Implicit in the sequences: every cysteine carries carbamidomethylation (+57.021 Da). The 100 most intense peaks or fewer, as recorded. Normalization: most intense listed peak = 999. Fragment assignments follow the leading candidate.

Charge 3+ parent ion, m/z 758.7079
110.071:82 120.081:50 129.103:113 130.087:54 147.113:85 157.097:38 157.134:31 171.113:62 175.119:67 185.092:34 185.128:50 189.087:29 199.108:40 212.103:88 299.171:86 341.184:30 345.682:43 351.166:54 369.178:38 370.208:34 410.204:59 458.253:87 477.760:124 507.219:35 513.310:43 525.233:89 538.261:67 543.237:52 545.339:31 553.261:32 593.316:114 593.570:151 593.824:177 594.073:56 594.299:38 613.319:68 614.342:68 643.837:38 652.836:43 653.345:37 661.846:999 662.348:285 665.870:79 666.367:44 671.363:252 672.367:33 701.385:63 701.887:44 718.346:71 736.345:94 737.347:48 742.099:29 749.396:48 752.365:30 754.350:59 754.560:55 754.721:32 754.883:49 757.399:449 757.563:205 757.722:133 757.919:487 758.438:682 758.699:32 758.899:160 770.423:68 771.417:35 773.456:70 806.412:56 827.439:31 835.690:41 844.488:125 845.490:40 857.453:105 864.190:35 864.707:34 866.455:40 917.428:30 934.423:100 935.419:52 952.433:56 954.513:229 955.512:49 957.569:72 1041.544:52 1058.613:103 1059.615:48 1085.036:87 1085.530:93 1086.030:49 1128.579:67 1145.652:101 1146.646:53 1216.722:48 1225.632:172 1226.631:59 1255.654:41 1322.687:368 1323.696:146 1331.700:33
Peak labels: [(175.119, "y1"), (458.253, "y3"), (614.342, "y5"), (671.363, "y6"), (770.423, "y7"), (857.453, "y8"), (954.513, "y9"), (477.760, "y9^2"), (1041.544, "y10"), (1128.579, "y11"), (1225.632, "y12"), (613.319, "y12^2"), (1322.687, "y13"), (661.846, "y13^2"), (866.455, "y17^2"), (543.237, "b6"), (952.433, "b10"), (652.836, "y13-H2O^2"), (525.233, "b6-H2O"), (934.423, "b10-H2O"), (189.087, "a2"), (129.103, "VG-CO internal"), (157.097, "VG internal"), (171.113, "TP-CO internal"), (185.092, "SP internal"), (199.108, "TP internal"), (212.103, "PN internal"), (341.184, "PSVG internal"), (369.178, "PPSS internal"), (410.204, "TPNP internal"), (538.261, "PAGTPN internal"), (553.261, "PPSSPS internal"), (662.348, "y13^2 iso1"), (672.367, "y6 iso1"), (935.419, "b10-H2O iso1"), (955.512, "y9 iso1"), (1226.631, "y12 iso1"), (1323.696, "y13 iso1")]
Call: ESPAGTPNPTPPSSPSVGGVPWR (prob. 99%)
Calculated monoisotopic mass: 2273.1077 Da | Cleavages seen: 12 of 22 | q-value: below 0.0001 | Neutral mass: 2273.102 Da | Order not shown by the fragments: E1-T6, P7-T10, G19-V20, P21-W22

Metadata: Species listed for the study: Homo sapiens and Mus musculus. Conditions of this sample: strain: C57BL/6; material: cerebellum; genotype: wild type; extract: whole tissue lysate (8 M urea); method: Orbitrap Exploris 480. Proteins were cut into peptides with trypsin. The method of fragmentation was HCD.